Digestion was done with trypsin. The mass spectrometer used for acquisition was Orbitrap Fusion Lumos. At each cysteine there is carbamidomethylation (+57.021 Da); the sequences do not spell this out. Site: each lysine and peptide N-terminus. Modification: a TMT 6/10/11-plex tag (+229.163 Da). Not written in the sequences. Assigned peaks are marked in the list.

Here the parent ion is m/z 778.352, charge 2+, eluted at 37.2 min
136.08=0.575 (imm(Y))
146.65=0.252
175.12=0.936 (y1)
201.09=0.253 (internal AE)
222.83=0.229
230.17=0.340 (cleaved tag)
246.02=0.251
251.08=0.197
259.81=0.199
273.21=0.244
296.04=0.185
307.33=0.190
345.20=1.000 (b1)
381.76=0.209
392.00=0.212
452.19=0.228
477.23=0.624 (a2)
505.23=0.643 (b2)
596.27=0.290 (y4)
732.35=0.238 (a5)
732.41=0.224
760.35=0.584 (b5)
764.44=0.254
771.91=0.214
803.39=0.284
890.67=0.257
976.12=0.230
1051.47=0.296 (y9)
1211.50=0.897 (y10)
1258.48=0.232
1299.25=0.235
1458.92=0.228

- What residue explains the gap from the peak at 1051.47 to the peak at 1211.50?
  Spacing 160.03 -> cysteine (C) with carbamidomethylation, residue mass 160.03.

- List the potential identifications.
  DCPGTAEEYER - 0.99

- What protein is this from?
  Cytoplasmic FMR1-interacting protein 2 (Cyfip2, Q5SQX6), residues 426 to 436.

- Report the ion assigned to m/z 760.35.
  For m/z 760.35, the assignment is b5: the first 5 residues (DCPGT), charge 1+.